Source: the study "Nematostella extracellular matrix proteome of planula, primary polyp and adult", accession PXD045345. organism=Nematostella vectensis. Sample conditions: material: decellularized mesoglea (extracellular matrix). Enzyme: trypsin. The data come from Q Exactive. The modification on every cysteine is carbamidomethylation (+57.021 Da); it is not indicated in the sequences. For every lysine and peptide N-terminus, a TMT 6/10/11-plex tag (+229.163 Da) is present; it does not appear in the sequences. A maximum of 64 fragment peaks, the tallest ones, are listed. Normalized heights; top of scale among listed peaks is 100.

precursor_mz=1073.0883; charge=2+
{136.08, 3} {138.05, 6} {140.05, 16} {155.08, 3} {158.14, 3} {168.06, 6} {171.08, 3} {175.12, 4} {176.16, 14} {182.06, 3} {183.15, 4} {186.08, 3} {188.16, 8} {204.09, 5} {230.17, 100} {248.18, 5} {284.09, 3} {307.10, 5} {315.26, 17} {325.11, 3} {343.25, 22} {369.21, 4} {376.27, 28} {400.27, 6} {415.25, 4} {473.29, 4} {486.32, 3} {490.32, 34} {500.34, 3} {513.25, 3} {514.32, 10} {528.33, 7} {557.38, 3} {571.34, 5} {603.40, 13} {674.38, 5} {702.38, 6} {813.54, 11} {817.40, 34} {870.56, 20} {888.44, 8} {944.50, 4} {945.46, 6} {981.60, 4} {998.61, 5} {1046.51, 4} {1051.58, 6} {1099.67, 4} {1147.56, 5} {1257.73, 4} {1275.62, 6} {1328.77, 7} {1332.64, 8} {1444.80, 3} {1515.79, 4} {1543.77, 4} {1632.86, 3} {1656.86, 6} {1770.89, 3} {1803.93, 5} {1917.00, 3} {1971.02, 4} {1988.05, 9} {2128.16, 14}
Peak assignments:
internal-GP: 155.08
cleaved tag: 230.17
a1: 315.26
b1: 343.25
y1: 376.27
b2: 400.27
y2-NH3: 473.29
a3: 486.32
y2: 490.32
b3: 514.32
b4: 571.34
y3: 603.40
a5: 674.38
b5: 702.38
y5: 813.54
b6: 817.40
y6: 870.56
b7: 888.44
b8: 945.46
y7-NH3: 981.60
y7: 998.61
b9: 1046.51
y8: 1099.67
b10: 1147.56
y10: 1257.73
b11: 1275.62
y11: 1328.77
b12: 1332.64
Proposed peptides:
- IGNGMDAGTTQGPLINK - 0.99
Molecular formula: C86[13C]8H159N23[15N]2O29S | Error: -2.1 ppm | Explained intensity: 67% | Bonds covered: 15 of 16 | Protein: Succinate-semialdehyde dehydrogenase (NEMVEDRAFT_v1g162370, A7RT61) | Species: Nematostella vectensis | Stretches of unproven order: P13-L14